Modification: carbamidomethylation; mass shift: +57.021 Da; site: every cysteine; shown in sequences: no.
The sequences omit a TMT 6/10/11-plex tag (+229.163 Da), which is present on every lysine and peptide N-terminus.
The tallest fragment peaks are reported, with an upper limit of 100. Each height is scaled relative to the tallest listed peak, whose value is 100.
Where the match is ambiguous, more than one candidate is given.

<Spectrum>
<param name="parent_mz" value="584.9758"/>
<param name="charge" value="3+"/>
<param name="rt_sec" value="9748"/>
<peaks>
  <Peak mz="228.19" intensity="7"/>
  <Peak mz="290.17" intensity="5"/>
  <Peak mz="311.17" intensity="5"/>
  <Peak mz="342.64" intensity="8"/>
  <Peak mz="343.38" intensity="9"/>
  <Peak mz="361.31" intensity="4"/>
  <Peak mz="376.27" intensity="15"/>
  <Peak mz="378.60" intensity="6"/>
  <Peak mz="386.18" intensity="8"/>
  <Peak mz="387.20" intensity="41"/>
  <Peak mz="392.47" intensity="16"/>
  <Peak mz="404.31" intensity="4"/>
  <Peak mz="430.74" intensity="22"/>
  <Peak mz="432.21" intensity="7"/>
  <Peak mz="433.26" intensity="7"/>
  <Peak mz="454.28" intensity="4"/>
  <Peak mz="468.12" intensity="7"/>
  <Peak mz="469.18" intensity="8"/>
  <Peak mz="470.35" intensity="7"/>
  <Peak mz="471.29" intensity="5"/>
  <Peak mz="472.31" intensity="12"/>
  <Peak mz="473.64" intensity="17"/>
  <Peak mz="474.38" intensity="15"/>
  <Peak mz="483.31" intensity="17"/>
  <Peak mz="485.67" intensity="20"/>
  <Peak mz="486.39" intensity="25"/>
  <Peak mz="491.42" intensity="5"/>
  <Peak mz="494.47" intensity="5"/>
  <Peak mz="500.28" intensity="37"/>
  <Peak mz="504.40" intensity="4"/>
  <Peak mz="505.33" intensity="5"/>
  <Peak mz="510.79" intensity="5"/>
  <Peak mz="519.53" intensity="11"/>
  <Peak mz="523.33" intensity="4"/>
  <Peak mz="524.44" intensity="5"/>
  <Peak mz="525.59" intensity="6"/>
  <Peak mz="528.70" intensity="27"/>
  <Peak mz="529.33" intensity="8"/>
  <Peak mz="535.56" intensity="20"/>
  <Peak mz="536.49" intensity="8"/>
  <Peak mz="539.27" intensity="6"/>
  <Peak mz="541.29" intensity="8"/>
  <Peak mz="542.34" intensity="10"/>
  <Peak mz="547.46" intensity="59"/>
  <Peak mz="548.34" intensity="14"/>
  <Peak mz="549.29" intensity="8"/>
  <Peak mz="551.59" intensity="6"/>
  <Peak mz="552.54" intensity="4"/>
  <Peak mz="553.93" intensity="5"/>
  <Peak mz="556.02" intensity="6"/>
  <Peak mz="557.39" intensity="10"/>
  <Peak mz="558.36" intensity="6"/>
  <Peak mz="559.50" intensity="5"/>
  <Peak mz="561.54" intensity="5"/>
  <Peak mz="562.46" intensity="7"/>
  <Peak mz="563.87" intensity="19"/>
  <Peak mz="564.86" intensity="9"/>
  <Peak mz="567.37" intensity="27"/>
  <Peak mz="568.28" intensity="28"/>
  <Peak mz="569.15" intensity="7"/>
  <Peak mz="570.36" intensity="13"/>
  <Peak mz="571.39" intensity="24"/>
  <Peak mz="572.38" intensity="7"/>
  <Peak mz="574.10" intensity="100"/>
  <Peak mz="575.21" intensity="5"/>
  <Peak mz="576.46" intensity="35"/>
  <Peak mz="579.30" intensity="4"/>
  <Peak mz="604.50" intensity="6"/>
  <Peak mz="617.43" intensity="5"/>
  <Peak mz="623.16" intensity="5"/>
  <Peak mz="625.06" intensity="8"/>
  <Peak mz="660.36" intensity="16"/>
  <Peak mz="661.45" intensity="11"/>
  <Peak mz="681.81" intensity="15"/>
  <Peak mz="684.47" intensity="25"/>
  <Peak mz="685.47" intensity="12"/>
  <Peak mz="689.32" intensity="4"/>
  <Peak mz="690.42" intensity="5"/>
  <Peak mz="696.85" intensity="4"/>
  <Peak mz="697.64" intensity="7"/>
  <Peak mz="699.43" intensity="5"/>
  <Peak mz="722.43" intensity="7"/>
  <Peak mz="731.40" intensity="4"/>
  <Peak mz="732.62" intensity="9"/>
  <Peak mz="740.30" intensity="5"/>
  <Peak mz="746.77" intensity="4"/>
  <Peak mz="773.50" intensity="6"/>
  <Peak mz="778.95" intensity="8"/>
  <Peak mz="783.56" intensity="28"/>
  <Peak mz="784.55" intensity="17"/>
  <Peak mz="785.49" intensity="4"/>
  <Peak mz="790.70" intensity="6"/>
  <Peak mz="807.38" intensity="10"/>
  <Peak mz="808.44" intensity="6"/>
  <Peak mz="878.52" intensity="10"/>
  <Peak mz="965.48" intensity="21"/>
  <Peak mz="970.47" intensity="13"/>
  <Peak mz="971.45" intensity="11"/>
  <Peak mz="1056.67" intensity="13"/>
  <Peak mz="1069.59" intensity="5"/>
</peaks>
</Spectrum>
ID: GVNAIVYM[Oxidation]IDAADR
Estimated probability: 99%
PTMs: oxidation on M8 | Theoretical neutral mass: 1751.9079 Da | Bond coverage: 10 of 13 | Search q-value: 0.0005 | From protein: ADP-ribosylation factor-like protein 8B (Arl8b, Q9CQW2) | Protein positions: 88-101 | Residues the ladder does not order: G1-V2, I9-D10, D13-R14
Annotated peaks:
m/z 290.17: y2
m/z 361.31: y3
m/z 432.21: y4
m/z 660.36: y6
m/z 807.38: y7
m/z 404.31: y7++
m/z 970.47: y8
m/z 485.67: y8++
m/z 1069.59: y9
m/z 535.56: y9++
m/z 386.18: b2
m/z 500.28: b3
m/z 571.39: b4
m/z 783.56: b6
m/z 547.46: b8++
m/z 732.62: b12++
m/z 483.31: b3-NH3
m/z 472.31: a3
m/z 684.47: b5 or y12++
m/z 572.38: b4 M+1
m/z 784.55: b6 M+1
m/z 808.44: y7 M+1

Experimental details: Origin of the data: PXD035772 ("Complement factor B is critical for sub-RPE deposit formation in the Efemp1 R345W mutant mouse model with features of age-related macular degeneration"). The material is from Mus musculus. The study tests whether alternative complement pathway factor B (Cfb) is needed for sub-RPE deposit formation in Efemp1 R345W knock-in mice, a model with features of age-related macular degeneration. Eye proteomes from aged mice of different genotypes were compared by TMT11 multiplexed quantitative proteomics. All runs are fractions of one pooled labelled sample. Proteolysis was carried out with trypsin. Instrument and fragmentation method: Orbitrap Fusion Lumos, CID. The fragment scans are low resolution (about ±0.5 m/z).